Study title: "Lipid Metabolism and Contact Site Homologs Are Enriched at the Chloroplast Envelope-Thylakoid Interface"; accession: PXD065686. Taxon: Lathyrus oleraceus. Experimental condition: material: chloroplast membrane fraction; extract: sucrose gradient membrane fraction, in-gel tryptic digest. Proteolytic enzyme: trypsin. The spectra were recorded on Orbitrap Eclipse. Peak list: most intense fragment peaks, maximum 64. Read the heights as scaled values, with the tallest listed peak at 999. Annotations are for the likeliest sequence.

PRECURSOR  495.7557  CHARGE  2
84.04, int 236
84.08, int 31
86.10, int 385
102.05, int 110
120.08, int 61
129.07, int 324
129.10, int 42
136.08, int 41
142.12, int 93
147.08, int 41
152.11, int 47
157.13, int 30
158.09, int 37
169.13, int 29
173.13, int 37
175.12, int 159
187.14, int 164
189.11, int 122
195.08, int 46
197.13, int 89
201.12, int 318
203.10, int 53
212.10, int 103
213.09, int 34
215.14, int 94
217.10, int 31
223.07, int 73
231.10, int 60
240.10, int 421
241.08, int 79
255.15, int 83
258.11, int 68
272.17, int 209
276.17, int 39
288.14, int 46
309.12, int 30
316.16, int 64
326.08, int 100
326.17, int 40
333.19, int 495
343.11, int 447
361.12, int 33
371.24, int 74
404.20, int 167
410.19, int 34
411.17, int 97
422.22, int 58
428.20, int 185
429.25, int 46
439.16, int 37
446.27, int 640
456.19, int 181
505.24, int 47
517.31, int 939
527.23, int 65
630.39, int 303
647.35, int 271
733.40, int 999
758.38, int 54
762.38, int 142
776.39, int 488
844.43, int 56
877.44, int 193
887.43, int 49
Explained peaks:
- imm(E-H2O), 84.04
- imm(L/I), 86.10
- a1, 102.05
- y1-NH3, 158.09
- y1, 175.12
- internal-CL-CO, 189.11
- internal-CL, 217.10
- b2-H2O, 240.10
- b2-NH3, 241.08
- b2, 258.11
- y2, 276.17
- internal-CLA, 288.14
- y3-NH3, 316.16
- y3, 333.19
- b3-H2O, 343.11
- b3, 361.12
- y4-NH3, 429.25
- y4, 446.27
- b4-H2O, 456.19
- y5, 517.31
- b5-H2O, 527.23
- y6, 630.39
- y7, 733.40
- y8-NH3, 844.43
Leading candidate: EQCLALGTR, firm, 99%
Modifications: none | Chemical formula: C40H71N13O14S | Monoisotopic mass: 989.4964 Da | Precursor error: +0.4 ppm | Share of listed intensity explained: 59% | Measured neutral mass: 989.497 Da | Order not fixed by the main ion series: E1-Q2